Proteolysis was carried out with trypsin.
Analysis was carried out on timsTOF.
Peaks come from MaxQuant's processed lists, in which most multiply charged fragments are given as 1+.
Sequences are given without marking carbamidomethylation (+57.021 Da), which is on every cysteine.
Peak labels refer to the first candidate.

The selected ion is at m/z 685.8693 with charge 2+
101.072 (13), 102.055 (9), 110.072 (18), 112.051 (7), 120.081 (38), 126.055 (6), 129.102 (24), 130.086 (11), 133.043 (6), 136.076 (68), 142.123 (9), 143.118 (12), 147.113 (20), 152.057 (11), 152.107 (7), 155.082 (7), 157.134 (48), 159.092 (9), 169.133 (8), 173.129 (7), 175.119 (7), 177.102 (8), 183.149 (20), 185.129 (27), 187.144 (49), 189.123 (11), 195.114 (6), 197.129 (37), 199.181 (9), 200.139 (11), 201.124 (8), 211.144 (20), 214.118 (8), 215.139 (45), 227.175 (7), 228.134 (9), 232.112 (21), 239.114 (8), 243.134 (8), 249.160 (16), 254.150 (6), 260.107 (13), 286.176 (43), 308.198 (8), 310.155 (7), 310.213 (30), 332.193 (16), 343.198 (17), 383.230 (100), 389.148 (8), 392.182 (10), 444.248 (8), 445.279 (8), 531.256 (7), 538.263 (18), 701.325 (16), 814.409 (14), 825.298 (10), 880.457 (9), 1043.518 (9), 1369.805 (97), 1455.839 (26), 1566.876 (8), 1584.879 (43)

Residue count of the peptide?
Its length is 13 residues.

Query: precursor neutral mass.
Computed: 1369.724 Da. Method: (m/z − 1.00728) × 2.

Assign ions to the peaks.
110.07 = H immonium | 136.08 = Y immonium | 187.14 = a2 | 189.12 = y2 | 197.13 = b2-H2O | 215.14 = b2 | 228.13 = y3-H2O | 254.15 = PGV internal | 310.21 = b3-H2O | 343.20 = y4 | 392.18 = LYD internal | 444.25 = y5 | 880.46 = y9 | 1043.52 = y10

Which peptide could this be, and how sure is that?
LTLYDIAHTPGVA, probability 99%

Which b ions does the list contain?
b2.

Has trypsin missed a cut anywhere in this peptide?
None.

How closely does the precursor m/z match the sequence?
The theoretical value, m/z 685.8694, yields a relative error of -0.1 ppm.